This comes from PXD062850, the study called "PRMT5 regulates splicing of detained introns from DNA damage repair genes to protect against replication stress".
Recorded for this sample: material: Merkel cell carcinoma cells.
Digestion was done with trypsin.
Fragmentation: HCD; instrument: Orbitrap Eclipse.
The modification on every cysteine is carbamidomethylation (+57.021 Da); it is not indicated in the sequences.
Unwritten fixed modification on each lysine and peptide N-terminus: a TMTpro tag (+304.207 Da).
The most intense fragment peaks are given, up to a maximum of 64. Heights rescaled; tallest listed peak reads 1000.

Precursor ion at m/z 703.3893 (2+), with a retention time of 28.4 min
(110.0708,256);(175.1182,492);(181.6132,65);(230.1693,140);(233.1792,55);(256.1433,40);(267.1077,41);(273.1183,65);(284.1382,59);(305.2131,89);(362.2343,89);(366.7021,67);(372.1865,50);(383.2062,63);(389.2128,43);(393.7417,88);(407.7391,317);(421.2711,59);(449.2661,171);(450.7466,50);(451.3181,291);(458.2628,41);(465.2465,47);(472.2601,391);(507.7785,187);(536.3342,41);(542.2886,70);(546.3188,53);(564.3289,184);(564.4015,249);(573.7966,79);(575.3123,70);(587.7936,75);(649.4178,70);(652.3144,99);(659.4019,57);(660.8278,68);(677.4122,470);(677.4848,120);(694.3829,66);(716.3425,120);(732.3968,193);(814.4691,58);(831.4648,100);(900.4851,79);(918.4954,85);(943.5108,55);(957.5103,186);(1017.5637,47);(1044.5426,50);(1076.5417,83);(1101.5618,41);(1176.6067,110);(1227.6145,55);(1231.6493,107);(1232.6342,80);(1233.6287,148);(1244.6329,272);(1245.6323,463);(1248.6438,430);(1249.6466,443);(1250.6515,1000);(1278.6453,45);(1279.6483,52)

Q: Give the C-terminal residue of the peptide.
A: Arginine (R).

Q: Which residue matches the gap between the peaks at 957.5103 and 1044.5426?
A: Gap of 87.0323 observed, consistent with residue mass 87.0320 for serine (S).

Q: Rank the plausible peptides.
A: GSPWVSVVDR 99%

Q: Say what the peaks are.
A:
175.1182 → y1
273.1183 → y2-NH3
305.2131 → tag ion
362.2343 → b1
372.1865 → y3-NH3
383.2062 → internal-PWV
389.2128 → y3
421.2711 → a2
449.2661 → b2
546.3188 → b3
575.3123 → y5
694.3829 → prec-H2O 2+
732.3968 → b4
831.4648 → b5
900.4851 → b6-H2O
918.4954 → b6
957.5103 → y8
1017.5637 → b7
1044.5426 → y9
1231.6493 → b9
Likely also present: TGTLHEACEQLLK (3+, m/z 703.39): y1 451.3181, b3 564.3289, y2 564.4015, b4 677.4122, y3 677.4848, b5 814.4691, b6 943.5108